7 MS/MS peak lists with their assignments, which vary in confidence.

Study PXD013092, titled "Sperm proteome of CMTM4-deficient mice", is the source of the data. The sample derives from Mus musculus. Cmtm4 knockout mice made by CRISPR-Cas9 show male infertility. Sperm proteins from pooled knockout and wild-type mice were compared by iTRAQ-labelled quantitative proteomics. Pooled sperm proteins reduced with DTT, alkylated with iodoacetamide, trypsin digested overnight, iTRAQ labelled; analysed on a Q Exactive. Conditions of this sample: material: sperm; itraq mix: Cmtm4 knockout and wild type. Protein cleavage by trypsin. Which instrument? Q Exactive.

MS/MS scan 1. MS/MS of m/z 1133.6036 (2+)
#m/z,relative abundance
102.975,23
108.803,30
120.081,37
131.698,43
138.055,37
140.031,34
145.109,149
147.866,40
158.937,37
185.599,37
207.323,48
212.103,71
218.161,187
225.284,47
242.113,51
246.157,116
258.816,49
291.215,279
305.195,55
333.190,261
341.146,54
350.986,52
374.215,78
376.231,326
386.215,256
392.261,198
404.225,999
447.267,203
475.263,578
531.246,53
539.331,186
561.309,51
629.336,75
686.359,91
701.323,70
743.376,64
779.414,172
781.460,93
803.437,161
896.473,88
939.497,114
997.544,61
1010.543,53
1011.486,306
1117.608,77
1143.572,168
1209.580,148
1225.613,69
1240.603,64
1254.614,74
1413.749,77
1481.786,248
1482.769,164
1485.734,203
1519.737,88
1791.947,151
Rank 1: [iTRAQ4plex]-TSAAPGGVPLQPQDLEFTK[iTRAQ4plex] and a sodium ion in place of a proton (+21.982 Da), position not fixed by the fragments (0.90)
Source protein: Cytochrome b-c1 complex subunit 2, mitochondrial (Uqcrc2, Q9DB77) | Protein positions: 24-42
Ions assigned: b3 at 404.225, b4 at 475.263, a3 at 376.231, y1 at 291.215, b2 at 333.190, b3-H2O at 386.215, y11 at 1481.786, a4 at 447.267, b14 at 1485.734, y2 at 392.261, a1 at 218.161, y3 at 539.331, y8 at 1143.572, y15 at 1791.947, intact tag at 145.109, b1 at 246.157, y5 at 781.460, b7 at 686.359, y15(2+) at 896.473, b6 at 629.336, y9-NH3 at 1254.614, int. PGG at 212.103, int. PLQPQD[Cation:Na] at 701.323, a2 at 305.195, imm(F) at 120.081

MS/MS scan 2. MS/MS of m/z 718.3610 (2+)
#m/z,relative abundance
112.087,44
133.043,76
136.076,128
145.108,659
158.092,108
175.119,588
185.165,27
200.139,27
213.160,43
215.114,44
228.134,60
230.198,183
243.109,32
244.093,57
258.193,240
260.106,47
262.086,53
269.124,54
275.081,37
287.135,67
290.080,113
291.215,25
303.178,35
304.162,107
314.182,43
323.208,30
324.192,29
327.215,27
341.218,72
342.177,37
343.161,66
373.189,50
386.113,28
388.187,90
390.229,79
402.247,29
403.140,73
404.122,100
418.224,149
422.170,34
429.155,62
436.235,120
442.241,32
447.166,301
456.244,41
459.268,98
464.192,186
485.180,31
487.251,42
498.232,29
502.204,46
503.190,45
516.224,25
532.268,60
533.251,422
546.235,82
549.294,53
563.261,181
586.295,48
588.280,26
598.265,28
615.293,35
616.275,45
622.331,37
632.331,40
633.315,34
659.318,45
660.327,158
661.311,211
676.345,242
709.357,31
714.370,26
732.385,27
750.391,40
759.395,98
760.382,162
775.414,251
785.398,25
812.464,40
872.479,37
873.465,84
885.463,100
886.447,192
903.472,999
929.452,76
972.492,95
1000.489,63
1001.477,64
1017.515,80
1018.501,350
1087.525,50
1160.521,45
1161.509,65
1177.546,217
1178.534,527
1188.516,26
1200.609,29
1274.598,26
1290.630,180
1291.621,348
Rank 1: [iTRAQ4plex]-IC[Carbamidomethyl]N[Deamidated]QVLVC[Carbamidomethyl]ER (0.99)
Cleavages seen: 9 of 9 | Source protein: Succinate--CoA ligase [ADP-forming] subunit beta, mitochondrial (Sucla2, Q9Z2I9) | Protein positions: 151-160
Ions assigned: y7 at 903.472, intact tag at 145.108, y1 at 175.119, y9 at 1178.534, b3 at 533.251, y8 at 1018.501, y3-NH3 at 447.166, y6 at 775.414, y5 at 676.345, b1 at 258.193, b4 at 661.311, y7-NH3 at 886.447, y3 at 464.192, a1 at 230.198, y4 at 563.261, b5 at 760.382, b2 at 418.224, int. C[Carbamidomethyl]E at 290.080, y1-NH3 at 158.092, y2 at 304.162, int. C[Carbamidomethyl]N[Deamidated]Q at 404.122, y7-H2O at 885.463, b6 at 873.465, y4-NH3 at 546.235, a2 at 390.229, imm(C(cam)) at 133.043, int. QVL at 341.218, y2-NH3 at 287.135, int. N[Deamidated]QV at 343.161, y9-NH3 at 1161.509, y8-NH3 at 1001.477, y8-H2O at 1000.489, int. QV at 228.134, int. N[Deamidated]Q at 244.093, int. C[Carbamidomethyl]E-CO at 262.086, int. LVC[Carbamidomethyl] at 373.189, int. VC[Carbamidomethyl] at 260.106, y9-H2O at 1160.521, y5-NH3 at 659.318, int. C[Carbamidomethyl]N[Deamidated]QV at 503.190, imm(R-NH3) at 112.087, int. VL at 213.160, int. N[Deamidated]QVL at 456.244, a4 at 633.315, p-H2O(2+) at 709.357, a5 at 732.385, int. VL-CO at 185.165, int. QV-CO at 200.139, b3-NH3 at 516.224

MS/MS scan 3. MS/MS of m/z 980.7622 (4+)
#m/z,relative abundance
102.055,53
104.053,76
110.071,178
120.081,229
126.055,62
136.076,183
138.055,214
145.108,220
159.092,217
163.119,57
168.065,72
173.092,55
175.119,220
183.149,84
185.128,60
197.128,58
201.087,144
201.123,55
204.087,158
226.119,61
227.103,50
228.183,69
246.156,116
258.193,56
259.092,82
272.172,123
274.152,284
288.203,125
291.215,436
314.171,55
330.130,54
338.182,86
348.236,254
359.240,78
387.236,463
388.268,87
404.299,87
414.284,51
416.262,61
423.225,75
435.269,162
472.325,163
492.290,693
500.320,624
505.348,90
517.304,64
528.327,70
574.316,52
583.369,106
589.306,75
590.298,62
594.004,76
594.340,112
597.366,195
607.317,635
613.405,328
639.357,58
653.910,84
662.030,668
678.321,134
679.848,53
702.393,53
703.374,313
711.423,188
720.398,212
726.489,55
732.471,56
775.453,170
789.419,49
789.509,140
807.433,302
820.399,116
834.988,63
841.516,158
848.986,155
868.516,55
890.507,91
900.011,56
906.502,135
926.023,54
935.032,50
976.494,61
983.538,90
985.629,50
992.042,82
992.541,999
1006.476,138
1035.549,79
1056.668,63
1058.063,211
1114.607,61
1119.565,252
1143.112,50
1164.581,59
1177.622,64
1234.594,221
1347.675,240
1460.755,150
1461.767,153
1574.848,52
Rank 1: [iTRAQ4plex]-TIGTK[iTRAQ4plex]PVAHIDQFTADMLGSAELAEEVSLN[Deamidated]GSGK[iTRAQ4plex] (0.99)
Cleavages seen: 27 of 33 | Source protein: T-complex protein 1 subunit delta (Cct4, P80315) | Protein positions: 339-372
Ions assigned: b16(2+) at 992.541, y4 at 492.290, b16(3+) at 662.030, y5 at 607.317, y1 at 291.215, y6-NH3 at 703.374, y7 at 807.433, y2 at 348.236, imm(F) at 120.081, intact tag at 145.108, y6 at 720.398, b17(2+) at 1058.063, b9(2+) at 597.366, b11(2+) at 711.423, imm(H) at 110.071, b12(2+) at 775.453, y3 at 435.269, b13(2+) at 848.986, int. AE at 201.087, b5 at 789.509, y8 at 906.502, b1 at 246.156, b14-H2O(2+) at 890.507, b16-H2O(2+) at 983.538, a3 at 388.268, b10(2+) at 653.910, int. EE at 259.092, y9 at 1035.549, b2 at 359.240, imm(M) at 104.053, y5-H2O at 589.306, int. GTK[iTRAQ4plex]P at 528.327, b4 at 517.304, b20-H2O(2+) at 1177.622, b8 at 1056.668, y5-NH3 at 590.298, b18(2+) at 1114.607, b3 at 416.262, int. LA at 185.128, y10 at 1164.581, int. PV at 197.128, int. SL at 201.123, int. AEL at 314.171, int. TA at 173.092, b15-H2O(2+) at 926.023, int. AEE at 330.130, imm(E) at 102.055, y6-H2O at 702.393, b7 at 985.629, b19(2+) at 1143.112, b15(2+) at 935.032, y7-H2O at 789.419

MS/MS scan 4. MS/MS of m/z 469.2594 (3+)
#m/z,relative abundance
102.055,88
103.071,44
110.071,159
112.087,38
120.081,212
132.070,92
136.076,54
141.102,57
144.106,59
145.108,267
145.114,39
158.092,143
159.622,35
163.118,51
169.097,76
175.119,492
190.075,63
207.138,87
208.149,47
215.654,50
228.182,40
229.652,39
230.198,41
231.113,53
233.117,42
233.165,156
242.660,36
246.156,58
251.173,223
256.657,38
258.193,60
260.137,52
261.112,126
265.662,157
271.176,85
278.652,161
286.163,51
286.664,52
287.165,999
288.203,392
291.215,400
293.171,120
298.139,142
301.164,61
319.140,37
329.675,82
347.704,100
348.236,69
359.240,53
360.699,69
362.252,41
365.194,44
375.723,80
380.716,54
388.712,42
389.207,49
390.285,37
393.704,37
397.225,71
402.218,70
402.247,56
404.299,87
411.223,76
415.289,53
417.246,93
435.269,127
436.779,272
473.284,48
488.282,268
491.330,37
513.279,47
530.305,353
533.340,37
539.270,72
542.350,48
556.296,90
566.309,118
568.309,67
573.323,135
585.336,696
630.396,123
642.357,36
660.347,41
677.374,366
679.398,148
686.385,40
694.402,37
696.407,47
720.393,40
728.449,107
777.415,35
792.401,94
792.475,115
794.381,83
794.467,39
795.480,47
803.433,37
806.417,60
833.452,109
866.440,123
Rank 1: [iTRAQ4plex]-RR[Deamidated]DFTPAELR (0.75); alternatively [iTRAQ4plex]-R[Deamidated]RDFTPAELR (0.15)
Source protein: Membrane-associated progesterone receptor component 1 (Pgrmc1, O55022) | Protein positions: 70-79
Ions assigned (first sequence): b3(2+) at 287.165, y5 at 585.336, y1 at 175.119, y2 at 288.203, y4 at 488.282, intact tag at 145.108, imm(F) at 120.081, b3-NH3(2+) at 278.652, y1-NH3 at 158.092, int. PAE at 298.139, b3 at 573.323, y5(2+) at 293.171, y7 at 833.452, y3 at 417.246, b3-NH3 at 556.296, imm(E) at 102.055, y2-NH3 at 271.176, b5(2+) at 411.223, b5-H2O(2+) at 402.218, b4(2+) at 360.699, y5-NH3 at 568.309, b4 at 720.393, y6 at 686.385, b2(2+) at 229.652, imm(R-NH3) at 112.087, b5-H2O at 803.433

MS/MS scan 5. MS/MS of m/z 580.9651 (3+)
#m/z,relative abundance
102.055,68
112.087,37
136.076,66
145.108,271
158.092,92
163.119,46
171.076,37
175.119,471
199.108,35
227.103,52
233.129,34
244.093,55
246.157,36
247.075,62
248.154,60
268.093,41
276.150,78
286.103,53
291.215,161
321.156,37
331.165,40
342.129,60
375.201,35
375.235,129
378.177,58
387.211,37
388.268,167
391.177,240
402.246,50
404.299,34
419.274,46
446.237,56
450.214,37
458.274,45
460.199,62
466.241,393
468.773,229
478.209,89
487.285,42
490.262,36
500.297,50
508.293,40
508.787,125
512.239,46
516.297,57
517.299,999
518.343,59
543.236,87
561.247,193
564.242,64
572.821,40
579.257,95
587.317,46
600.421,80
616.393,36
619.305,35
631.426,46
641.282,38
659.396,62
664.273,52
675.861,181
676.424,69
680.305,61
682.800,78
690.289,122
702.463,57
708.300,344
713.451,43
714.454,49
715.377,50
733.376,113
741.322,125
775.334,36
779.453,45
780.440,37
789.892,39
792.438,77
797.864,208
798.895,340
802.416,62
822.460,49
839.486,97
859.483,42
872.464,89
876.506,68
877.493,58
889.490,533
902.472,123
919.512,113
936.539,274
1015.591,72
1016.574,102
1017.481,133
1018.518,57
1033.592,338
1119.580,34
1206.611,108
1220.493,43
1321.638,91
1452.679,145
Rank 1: none found

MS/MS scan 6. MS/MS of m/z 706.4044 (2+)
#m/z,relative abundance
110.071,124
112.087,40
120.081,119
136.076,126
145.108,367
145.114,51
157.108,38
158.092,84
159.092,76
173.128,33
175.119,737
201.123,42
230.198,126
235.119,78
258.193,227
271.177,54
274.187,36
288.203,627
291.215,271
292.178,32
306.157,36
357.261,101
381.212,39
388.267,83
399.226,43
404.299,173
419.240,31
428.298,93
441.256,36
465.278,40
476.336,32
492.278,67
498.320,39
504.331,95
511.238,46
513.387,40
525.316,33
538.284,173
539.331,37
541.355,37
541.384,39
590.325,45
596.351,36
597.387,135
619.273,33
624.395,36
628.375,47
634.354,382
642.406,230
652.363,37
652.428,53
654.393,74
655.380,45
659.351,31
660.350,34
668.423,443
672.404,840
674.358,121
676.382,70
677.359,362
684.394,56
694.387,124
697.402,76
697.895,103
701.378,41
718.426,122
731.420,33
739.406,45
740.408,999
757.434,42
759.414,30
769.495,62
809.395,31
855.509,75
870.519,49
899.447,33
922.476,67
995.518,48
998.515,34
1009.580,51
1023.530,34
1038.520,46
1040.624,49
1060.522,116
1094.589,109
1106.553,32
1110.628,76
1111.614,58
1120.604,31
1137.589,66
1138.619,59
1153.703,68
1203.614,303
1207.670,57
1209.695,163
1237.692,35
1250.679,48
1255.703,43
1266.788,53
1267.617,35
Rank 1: [iTRAQ4plex]-IVFVDPSLTVR plus a sodium ion in place of a proton (+21.982 Da), site not determined (0.90)
Source protein: Anterior gradient protein 2 homolog (Agr2, O88312) | Protein positions: 128-138
Ions assigned: b5 at 740.408, y6 at 672.404, y1 at 175.119, intact tag at 145.108, b1 at 258.193, a10 at 1209.695, a1 at 230.198, imm(F) at 120.081, p-NH3(2+) at 697.895, b2 at 357.261, b3 at 504.331, y1-NH3 at 158.092, a9 at 1110.628, p-H2O(2+) at 697.402, y6-H2O at 654.393, y10-NH3 at 1137.589, b9 at 1138.619, y9-NH3 at 1038.520, y6-NH3 at 655.380, int. PSLT at 399.226, imm(R-NH3) at 112.087, y1-H2O at 157.108, y2 at 274.187, b10 at 1237.692, a3 at 476.336, b9-H2O at 1120.604

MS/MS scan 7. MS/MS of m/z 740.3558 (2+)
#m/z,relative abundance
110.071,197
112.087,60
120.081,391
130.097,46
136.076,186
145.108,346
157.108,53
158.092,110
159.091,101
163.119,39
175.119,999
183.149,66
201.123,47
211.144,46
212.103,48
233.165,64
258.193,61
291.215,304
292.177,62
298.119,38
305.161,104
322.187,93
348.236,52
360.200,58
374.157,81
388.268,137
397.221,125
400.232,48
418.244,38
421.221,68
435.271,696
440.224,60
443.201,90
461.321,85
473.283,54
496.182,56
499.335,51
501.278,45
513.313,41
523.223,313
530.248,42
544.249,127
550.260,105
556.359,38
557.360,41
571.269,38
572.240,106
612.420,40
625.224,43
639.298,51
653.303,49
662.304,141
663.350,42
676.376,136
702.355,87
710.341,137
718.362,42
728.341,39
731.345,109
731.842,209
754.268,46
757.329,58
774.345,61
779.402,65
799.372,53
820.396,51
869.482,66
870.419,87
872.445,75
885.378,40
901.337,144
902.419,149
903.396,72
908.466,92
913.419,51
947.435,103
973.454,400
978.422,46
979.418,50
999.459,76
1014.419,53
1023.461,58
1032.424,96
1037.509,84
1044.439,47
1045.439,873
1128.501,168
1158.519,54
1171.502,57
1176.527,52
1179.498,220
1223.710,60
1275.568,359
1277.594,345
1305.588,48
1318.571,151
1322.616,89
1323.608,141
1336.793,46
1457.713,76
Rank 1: [iTRAQ4plex]-FEELNMDLFR with a sodium ion in place of a proton (+21.982 Da) (unlocalised) (0.90)
Source protein: Endoplasmic reticulum chaperone BiP (Hspa5, P20029) | Protein positions: 328-337
Ions assigned: y1 at 175.119, b7 at 1045.439, y3 at 435.271, imm(F) at 120.081, intact tag at 145.108, a9 at 1277.594, p-NH3(2+) at 731.842, a3 at 544.249, y1-NH3 at 158.092, p-H2O(2+) at 731.345, b3 at 572.240, y2-NH3 at 305.161, y2 at 322.187, y7 at 908.466, b2 at 443.201, y8 at 1037.509, b1 at 292.177, imm(R-NH3) at 112.087, y9-NH3 at 1171.502, b8 at 1158.519, b5 at 799.372, y1-H2O at 157.108, b9 at 1305.588, y3-NH3 at 418.244